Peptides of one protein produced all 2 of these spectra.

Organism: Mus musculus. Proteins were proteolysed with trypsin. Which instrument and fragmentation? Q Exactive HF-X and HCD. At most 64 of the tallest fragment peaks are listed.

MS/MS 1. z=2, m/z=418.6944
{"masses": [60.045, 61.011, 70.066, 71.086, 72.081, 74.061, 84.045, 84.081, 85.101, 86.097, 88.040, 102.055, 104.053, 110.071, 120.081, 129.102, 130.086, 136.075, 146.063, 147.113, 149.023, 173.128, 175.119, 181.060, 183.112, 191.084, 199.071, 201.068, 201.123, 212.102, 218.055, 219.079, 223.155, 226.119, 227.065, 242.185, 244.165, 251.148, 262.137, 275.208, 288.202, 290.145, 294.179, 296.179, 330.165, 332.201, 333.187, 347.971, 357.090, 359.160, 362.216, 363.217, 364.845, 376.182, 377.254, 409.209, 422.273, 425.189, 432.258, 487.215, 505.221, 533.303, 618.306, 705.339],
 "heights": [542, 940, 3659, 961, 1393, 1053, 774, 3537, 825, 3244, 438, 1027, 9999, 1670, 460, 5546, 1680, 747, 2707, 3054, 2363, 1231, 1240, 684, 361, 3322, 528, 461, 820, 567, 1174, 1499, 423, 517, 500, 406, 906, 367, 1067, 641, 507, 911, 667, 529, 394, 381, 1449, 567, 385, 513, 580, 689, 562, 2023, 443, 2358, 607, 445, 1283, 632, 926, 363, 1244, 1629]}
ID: MSLENDK (99%)
Fragment matches: 147.113 [y(1)], 262.137 [y(2)], 376.182 [y(3)], 505.221 [y(4)], 618.306 [y(5)], 705.339 [y(6)], 219.079 [b(2)], 129.102 [y(1)-H2O], 130.086 [y(1)-NH3], 359.160 [y(3)-NH3], 487.215 [y(4)-H2O], 201.068 [b(2)-H2O], 191.084 [a(2)], 330.165 [internal-SLE], 60.045 [immonium S], 84.045 [immonium E-H2O], 84.081 [immonium K-NH3], 86.097 [immonium L/I], 88.040 [immonium D], 102.055 [immonium E], 104.053 [immonium M]

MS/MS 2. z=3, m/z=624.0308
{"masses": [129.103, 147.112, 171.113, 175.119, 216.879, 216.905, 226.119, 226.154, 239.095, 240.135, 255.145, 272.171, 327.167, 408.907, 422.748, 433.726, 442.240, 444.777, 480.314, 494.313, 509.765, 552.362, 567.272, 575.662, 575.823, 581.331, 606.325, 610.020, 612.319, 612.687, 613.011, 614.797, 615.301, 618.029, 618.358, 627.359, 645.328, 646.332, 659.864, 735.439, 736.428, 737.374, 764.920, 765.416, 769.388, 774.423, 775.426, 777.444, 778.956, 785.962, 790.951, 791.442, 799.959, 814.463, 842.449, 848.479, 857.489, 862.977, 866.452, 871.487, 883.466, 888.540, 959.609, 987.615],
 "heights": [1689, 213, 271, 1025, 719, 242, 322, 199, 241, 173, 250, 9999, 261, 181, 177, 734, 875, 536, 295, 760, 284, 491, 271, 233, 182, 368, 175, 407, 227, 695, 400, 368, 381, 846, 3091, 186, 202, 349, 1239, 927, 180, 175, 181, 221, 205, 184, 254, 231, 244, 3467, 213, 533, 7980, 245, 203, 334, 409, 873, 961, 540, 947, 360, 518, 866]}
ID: KPVARPAPAVPTGAREPR (99%)
Fragment matches: 175.119 [y(1)], 272.171 [y(2)], 883.466 [y(8)], 442.240 [y(8) 2+], 575.823 [y(11) 2+], 659.864 [y(13) 2+], 871.487 [y(17) 2+], 581.331 [y(17) 3+], 226.154 [b(2)], 552.362 [b(5)], 888.540 [b(9)], 444.777 [b(9) 2+], 987.615 [b(10)], 494.313 [b(10) 2+], 735.439 [b(15) 2+], 799.959 [b(16) 2+], 848.479 [b(17) 2+], 255.145 [y(2)-NH3], 769.388 [y(7)-NH3], 866.452 [y(8)-NH3], 433.726 [y(8)-NH3 2+], 764.920 [y(15)-NH3 2+], 814.463 [y(16)-NH3 2+], 862.977 [y(17)-NH3 2+], 790.951 [b(16)-H2O 2+], 791.442 [b(16)-NH3 2+], 959.609 [a(10)], 618.029 [p-H2O 3+], 618.358 [p-NH3 3+], 171.113 [internal-VA], 240.135 [internal-APA], 327.167 [internal-PTGA], 765.416 [y(15)-NH3 2+ isotope]

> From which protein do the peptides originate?
ATP-dependent RNA helicase DHX29 (Dhx29, Q6PGC1).

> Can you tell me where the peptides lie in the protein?
KPVARPAPAVPTGAREPR (40-57), MSLENDK (1345-1351).

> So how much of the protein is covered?
The coverage comes to 25 of 1365 residues, or 2%.